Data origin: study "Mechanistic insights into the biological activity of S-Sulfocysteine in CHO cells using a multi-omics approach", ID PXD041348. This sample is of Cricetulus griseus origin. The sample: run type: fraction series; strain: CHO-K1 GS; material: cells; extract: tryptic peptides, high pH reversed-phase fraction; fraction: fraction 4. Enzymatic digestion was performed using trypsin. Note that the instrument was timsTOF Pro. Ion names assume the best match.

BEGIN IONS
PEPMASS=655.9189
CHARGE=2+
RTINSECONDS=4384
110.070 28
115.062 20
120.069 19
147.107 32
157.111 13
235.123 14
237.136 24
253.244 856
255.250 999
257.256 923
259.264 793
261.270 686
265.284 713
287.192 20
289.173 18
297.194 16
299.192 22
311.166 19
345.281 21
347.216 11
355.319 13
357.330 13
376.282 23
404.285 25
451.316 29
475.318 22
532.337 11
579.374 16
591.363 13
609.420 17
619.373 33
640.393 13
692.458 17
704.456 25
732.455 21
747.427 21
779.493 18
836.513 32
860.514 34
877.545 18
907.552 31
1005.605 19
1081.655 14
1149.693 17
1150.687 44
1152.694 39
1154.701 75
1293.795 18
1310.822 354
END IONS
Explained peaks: 451.316 = y1, 579.374 = y2, 692.458 = y3, 779.493 = y4, 836.513 = y5, 907.552 = y6, 404.285 = b1, 475.318 = b2, 532.337 = b3, 619.373 = b4, 732.455 = b5, 860.514 = b6, 376.282 = a1, 704.456 = a5, 1310.822 = prec
Rank 1: [+304.2071]-VAGSLQK[+304.2071] 90%
Modified residues: a TMTpro tag on the N-terminus and a TMTpro tag on K7
Formula: C46[13C]14H105N11[15N]4O16
Monoisotopic mass: 1309.8215 Da
Cleavages seen: 6 of 6
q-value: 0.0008
Precursor neutral mass: 1309.823 Da
Order taken from the database: none